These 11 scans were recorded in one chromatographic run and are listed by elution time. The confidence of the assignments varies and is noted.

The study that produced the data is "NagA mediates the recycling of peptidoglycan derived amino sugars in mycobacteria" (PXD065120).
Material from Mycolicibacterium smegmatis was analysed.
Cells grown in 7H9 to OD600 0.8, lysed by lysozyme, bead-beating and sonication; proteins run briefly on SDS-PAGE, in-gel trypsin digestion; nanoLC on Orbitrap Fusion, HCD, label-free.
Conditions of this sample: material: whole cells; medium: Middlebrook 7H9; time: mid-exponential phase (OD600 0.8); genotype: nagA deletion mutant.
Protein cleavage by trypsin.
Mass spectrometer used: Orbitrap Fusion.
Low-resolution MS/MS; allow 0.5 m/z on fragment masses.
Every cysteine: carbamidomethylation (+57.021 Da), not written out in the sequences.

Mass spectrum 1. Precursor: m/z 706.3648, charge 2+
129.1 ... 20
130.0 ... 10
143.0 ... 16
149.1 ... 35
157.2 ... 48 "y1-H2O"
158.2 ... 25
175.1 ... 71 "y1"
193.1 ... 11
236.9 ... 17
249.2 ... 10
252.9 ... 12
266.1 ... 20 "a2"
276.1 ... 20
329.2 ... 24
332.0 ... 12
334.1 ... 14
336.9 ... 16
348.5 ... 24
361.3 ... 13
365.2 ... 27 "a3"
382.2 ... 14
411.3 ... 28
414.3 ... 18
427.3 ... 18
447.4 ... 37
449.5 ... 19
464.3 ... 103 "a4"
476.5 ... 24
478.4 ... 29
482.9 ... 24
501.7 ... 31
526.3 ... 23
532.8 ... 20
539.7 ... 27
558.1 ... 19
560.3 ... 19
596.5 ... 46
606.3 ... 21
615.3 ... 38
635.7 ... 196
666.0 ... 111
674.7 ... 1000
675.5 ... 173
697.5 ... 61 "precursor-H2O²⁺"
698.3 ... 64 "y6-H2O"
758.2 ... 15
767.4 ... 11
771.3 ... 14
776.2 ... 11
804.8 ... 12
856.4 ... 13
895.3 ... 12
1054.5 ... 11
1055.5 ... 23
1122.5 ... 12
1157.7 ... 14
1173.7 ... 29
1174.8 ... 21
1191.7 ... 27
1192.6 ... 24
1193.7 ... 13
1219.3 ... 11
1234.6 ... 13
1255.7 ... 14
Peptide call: RHVVM[+15.9949]GANQIDR (likely)

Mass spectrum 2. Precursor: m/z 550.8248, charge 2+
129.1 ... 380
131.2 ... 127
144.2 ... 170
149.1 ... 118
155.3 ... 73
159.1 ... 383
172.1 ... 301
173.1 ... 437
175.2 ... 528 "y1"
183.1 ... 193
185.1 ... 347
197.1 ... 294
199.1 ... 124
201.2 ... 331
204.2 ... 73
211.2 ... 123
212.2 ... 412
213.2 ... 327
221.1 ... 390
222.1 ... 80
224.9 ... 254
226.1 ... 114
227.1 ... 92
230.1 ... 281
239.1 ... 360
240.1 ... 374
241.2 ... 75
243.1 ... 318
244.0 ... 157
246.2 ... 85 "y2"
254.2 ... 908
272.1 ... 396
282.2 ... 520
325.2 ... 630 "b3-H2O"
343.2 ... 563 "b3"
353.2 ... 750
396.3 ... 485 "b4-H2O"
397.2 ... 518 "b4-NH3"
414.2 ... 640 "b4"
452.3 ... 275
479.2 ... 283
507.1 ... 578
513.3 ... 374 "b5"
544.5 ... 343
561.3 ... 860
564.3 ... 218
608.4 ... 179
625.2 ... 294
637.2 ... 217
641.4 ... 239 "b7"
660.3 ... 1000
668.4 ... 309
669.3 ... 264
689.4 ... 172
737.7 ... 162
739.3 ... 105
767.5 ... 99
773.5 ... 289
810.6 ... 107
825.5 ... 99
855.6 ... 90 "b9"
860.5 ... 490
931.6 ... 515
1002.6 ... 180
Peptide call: LQTAVAGITAR (likely)

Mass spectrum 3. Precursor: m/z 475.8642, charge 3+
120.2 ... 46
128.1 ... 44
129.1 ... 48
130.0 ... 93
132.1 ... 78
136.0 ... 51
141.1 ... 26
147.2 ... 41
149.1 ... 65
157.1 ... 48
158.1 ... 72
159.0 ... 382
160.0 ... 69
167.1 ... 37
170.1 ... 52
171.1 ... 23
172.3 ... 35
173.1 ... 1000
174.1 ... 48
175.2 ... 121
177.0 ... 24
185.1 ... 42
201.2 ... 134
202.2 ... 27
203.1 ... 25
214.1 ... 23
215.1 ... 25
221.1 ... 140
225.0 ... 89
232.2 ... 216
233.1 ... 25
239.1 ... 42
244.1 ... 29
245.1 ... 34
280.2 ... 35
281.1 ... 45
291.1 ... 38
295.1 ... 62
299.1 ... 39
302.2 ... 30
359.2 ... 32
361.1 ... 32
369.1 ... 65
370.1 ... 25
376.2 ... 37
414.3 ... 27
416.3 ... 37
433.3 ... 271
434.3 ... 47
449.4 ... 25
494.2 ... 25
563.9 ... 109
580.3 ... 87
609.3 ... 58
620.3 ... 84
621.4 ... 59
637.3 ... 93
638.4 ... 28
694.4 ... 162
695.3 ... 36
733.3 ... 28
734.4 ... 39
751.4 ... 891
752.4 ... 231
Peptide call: unidentified

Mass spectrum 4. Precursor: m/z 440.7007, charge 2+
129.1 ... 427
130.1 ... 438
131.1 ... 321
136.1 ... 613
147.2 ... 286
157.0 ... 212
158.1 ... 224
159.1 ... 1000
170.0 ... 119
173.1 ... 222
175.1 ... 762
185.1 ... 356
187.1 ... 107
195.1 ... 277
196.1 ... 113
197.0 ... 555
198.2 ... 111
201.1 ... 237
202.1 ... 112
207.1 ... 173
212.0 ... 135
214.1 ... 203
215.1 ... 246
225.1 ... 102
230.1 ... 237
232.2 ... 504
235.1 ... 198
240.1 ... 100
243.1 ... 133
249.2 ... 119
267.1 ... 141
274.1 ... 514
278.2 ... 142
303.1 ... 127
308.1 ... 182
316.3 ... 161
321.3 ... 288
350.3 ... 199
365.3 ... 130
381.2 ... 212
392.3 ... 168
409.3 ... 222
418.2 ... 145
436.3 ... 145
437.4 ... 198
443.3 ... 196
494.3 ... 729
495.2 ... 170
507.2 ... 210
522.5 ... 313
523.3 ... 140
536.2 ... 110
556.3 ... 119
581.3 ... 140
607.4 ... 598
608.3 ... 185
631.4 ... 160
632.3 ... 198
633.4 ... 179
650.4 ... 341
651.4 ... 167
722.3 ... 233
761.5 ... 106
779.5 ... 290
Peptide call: unassigned

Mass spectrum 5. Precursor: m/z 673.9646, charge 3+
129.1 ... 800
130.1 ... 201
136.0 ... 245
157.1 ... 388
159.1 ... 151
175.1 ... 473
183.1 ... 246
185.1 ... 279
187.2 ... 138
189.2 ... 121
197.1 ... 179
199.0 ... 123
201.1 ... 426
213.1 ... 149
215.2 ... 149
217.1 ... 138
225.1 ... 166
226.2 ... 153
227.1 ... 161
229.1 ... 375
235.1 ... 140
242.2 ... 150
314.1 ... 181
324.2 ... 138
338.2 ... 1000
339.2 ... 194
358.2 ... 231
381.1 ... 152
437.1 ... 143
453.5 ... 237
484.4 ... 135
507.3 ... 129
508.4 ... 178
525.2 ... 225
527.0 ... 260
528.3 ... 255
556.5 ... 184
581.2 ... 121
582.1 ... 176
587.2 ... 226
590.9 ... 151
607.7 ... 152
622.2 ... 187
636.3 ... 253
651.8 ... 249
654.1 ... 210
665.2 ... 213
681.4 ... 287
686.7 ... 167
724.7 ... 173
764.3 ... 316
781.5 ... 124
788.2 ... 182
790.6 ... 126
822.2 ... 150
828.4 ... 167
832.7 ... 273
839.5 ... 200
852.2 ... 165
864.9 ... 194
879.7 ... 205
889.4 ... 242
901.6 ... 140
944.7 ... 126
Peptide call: no peptide assigned

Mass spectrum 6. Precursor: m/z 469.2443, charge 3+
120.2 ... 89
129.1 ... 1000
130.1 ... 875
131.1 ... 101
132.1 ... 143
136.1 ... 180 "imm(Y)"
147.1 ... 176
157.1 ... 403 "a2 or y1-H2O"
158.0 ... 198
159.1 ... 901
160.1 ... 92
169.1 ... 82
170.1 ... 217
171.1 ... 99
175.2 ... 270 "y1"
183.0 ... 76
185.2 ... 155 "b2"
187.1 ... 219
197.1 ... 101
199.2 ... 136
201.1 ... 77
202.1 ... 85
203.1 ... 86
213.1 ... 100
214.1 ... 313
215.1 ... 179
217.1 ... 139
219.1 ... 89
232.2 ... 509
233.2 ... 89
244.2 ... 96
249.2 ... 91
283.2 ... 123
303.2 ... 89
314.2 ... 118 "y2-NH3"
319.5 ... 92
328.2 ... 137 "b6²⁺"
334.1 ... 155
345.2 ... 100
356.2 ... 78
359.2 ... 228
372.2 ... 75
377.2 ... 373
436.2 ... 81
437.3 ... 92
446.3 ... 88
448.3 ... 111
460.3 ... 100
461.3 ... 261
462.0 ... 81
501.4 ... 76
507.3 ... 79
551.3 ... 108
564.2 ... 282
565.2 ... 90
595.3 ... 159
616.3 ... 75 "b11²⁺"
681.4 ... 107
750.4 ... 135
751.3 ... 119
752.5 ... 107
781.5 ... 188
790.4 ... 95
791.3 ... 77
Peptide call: LAQDQVADYARR (possible)

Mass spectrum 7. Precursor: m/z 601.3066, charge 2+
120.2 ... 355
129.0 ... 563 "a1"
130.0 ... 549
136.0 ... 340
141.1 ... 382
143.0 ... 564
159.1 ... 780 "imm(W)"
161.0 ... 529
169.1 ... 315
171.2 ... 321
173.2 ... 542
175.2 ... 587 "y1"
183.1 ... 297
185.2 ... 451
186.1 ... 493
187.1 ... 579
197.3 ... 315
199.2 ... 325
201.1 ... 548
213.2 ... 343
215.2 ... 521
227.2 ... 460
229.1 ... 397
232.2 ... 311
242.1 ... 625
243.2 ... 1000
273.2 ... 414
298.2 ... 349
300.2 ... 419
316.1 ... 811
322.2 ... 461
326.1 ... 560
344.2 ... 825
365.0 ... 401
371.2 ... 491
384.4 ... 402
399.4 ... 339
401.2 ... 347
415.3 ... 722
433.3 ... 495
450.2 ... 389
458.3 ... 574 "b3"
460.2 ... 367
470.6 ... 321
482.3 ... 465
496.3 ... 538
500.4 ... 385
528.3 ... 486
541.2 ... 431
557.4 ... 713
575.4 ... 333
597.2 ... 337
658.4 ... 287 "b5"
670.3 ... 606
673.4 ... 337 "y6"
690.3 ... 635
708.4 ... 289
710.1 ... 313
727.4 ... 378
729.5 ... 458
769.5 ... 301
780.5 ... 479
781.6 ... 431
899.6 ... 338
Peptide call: RWDAEAVAQR (possible) or DIAAEVADLER (unlikely)
More than one peptide fits the precursor and some of the fragments.

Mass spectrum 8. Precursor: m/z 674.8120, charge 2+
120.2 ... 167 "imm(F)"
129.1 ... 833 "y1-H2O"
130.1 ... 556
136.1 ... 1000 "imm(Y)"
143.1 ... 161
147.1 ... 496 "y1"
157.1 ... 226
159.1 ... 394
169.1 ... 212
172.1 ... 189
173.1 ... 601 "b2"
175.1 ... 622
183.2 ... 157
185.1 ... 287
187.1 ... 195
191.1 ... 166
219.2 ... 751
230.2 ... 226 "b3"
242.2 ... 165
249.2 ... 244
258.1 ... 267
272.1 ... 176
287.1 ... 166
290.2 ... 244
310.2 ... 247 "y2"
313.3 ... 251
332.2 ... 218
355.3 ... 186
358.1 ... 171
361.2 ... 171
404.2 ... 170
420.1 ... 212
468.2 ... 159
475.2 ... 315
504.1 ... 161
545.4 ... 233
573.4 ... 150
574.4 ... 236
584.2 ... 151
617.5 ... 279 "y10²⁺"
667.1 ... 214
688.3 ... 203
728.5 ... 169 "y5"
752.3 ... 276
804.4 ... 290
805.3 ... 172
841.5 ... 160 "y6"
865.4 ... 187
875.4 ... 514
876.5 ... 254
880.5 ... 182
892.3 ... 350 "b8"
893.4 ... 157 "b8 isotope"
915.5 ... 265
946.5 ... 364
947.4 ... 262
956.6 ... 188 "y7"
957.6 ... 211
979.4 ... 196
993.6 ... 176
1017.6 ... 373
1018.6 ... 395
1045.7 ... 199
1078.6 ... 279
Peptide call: DGGYDIRDFYK (confident)

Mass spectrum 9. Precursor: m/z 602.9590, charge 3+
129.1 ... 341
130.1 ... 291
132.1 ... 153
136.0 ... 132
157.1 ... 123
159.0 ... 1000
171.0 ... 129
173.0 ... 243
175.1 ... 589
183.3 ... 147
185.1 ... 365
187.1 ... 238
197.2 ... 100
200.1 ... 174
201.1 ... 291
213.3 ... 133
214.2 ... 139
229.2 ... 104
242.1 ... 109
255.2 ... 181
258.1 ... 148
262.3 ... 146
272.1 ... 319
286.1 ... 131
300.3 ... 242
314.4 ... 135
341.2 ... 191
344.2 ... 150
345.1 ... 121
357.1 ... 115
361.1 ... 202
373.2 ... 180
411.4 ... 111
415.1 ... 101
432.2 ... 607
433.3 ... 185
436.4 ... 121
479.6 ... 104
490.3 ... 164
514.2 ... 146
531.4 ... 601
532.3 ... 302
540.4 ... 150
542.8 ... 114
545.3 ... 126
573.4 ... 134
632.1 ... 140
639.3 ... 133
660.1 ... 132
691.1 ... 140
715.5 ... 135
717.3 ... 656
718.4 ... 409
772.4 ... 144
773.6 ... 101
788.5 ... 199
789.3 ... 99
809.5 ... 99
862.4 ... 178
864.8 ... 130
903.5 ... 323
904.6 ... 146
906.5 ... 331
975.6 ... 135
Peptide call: not identified

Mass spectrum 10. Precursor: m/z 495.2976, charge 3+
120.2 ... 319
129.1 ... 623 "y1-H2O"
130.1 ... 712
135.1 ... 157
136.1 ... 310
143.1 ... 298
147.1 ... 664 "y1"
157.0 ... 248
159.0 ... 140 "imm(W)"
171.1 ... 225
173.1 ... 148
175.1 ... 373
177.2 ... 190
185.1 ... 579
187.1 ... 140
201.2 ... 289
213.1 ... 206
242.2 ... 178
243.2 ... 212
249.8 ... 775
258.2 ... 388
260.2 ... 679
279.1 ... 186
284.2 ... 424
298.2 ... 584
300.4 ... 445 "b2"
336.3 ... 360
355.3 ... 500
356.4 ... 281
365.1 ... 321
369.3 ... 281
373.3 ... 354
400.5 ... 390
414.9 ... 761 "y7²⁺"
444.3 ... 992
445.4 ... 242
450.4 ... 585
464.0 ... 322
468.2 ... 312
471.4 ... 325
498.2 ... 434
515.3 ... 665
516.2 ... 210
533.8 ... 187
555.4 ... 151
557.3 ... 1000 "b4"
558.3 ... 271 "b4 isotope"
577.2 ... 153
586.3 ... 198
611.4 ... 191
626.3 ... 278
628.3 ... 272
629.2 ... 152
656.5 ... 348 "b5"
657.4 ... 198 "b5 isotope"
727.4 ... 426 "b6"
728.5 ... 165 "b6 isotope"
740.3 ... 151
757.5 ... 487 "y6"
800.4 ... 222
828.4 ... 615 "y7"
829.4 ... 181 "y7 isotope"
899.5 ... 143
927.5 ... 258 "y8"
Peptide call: WLWAVARVLIEK (likely)

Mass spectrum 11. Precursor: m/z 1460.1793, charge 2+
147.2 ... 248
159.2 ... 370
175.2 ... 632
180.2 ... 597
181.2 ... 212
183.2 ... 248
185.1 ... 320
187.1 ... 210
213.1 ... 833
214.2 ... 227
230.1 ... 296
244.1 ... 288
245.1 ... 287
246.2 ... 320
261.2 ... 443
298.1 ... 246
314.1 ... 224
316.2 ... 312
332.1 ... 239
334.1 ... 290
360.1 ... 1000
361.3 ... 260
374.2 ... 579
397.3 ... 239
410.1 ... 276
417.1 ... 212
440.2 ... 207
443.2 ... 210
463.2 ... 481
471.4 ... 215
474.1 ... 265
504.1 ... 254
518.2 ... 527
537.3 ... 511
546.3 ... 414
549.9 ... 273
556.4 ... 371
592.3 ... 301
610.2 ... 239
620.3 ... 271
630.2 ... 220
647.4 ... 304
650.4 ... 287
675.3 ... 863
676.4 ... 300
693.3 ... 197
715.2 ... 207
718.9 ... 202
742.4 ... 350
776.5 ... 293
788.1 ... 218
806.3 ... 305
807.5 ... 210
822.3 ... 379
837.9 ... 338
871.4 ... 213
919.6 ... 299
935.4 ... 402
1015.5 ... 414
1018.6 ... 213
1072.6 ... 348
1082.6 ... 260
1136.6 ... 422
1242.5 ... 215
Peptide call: unidentified